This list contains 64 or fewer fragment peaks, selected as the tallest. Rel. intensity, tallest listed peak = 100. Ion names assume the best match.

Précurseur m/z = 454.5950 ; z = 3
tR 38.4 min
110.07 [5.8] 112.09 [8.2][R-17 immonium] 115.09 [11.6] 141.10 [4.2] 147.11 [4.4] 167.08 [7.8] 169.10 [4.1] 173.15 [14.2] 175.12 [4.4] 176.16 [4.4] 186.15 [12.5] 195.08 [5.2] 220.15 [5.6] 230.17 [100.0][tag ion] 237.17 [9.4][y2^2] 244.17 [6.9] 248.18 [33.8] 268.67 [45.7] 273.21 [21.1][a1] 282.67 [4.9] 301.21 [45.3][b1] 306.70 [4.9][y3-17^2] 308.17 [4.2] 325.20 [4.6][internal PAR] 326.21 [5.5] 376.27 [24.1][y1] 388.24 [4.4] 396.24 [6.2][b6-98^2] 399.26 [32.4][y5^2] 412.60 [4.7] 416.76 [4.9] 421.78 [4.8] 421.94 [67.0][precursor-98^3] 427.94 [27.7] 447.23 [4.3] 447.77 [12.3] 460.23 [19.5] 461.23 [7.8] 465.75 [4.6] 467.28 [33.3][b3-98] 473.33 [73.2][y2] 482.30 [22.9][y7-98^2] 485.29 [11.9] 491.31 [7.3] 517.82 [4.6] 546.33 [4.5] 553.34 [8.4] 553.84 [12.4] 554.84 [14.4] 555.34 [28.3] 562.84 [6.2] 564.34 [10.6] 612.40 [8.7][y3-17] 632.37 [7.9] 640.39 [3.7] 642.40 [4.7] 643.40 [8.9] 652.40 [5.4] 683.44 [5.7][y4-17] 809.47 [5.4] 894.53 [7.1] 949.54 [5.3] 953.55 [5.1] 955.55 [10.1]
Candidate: (+229.16)-APS(+79.97)PARPK(+229.16)
Reliability: confident
Modifications: a TMT 6/10/11-plex tag on the N-terminus, phosphorylation on S3 and a TMT 6/10/11-plex tag on K8
Formula: C52[13C]8H103N14[15N]2O17P
Bond coverage: 4 of 7
Protein match: Microtubule cross-linking factor 2 (MTCL2, O94964)
Position in protein: 33-40
Organism: Homo sapiens
Precursor neutral mass: 1360.763 Da
Order not fixed by the main ion series: P2-S3, P4-R6

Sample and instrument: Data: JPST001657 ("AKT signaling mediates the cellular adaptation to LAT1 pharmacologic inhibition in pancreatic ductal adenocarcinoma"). The sample originates from Homo sapiens. Enzyme: trypsin. Data were collected on Q Exactive.